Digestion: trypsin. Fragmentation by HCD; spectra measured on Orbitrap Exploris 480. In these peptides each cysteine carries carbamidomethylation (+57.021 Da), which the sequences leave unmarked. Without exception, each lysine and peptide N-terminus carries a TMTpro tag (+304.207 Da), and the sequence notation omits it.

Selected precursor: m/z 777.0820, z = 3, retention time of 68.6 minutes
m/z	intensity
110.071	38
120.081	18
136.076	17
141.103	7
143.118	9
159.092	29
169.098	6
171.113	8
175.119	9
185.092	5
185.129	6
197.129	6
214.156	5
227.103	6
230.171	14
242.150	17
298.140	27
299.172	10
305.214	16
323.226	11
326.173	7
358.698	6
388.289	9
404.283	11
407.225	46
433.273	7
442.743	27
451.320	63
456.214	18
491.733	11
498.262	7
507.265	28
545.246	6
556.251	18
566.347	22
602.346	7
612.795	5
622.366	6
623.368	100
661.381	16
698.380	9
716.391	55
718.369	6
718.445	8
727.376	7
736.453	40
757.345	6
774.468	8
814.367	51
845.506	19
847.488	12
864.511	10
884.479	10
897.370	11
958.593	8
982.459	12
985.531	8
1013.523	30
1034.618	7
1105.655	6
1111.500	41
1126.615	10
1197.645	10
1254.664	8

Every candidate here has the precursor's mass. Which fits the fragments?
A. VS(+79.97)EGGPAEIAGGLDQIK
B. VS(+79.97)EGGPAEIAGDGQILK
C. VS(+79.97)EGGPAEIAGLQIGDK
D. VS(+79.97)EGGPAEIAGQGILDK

(C)
In terms of matched b and y ions, the counts are 8 for A, 8 for B, 12 for C and 9 for D.

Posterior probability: 99%
Fragment annotation: 451.320 y1 +K, 566.347 y2 +D, 623.368 y3 +G, 736.453 y4 +I, 864.511 y5 +Q, 1034.618 y7 +GL, 1105.655 y8 +A, 404.283 b1 +V, 757.345 b4 +S(+79.97)EG, 814.367 b5 +G, 982.459 b7 +PA, 1111.500 b8 +E, 718.445 y4-H2O, 847.488 y5-NH3, 602.346 b3-H3PO4, 716.391 b5-H3PO4, 884.479 b7-H3PO4, 1013.523 b8-H3PO4, 1126.615 b9-H3PO4, 1197.645 b10-H3PO4, 1254.664 b11-H3PO4, 141.103 PA-CO internal, 143.118 GL-CO internal, 169.098 PA internal, 171.113 GL internal, 185.129 IA internal, 214.156 LQ-CO internal, 242.150 LQ internal, 298.140 PAE internal, 299.172 GLQ internal, 305.214 whole tag